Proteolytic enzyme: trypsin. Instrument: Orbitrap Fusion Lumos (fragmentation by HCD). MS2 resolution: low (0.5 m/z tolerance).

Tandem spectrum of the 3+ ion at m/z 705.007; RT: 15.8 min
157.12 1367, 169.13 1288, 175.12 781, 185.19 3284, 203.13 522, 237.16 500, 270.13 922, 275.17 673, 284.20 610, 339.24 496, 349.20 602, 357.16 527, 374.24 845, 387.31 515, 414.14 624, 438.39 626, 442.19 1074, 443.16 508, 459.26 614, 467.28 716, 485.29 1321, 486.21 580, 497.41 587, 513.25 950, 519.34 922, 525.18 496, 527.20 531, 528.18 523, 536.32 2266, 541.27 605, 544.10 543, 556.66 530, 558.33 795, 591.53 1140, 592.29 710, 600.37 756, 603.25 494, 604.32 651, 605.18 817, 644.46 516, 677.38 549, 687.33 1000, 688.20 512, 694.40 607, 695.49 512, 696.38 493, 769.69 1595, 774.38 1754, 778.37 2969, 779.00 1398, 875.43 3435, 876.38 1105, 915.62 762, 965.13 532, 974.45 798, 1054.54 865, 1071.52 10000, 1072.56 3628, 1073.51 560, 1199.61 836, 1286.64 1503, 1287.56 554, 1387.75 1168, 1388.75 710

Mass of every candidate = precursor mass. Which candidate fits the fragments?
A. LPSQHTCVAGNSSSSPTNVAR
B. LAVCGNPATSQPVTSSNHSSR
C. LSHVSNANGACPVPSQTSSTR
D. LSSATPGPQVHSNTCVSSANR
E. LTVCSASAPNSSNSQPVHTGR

B, i.e. LAVCGNPATSQPVTSSNHSSR. b and y ions that find a matching peak: 3 for A, 22 for B, 5 for C, 3 for D and 3 for E.

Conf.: confident
Peak identities:
y10: 1071.52
y10+i: 1072.56
y8: 875.43
b2: 185.19
y15^2: 778.37
y10^2: 536.32
y7: 774.38
y12: 1286.64
a2 or y1-18: 157.12
y13: 1387.75
y11-18^2: 591.53
y8+i: 876.38
y6: 687.33
y15^3: 519.34
y10-17: 1054.54
y11: 1199.61
y9: 974.45
b6: 558.33
y1: 175.12
y18^2: 915.62
y13+i: 1388.75
y8^2: 438.39
b3: 284.20
y13^2: 694.40
b6-17: 541.27
y3: 349.20
y12+i: 1287.56
y19^2: 965.13
b4: 387.31
y6+i: 688.20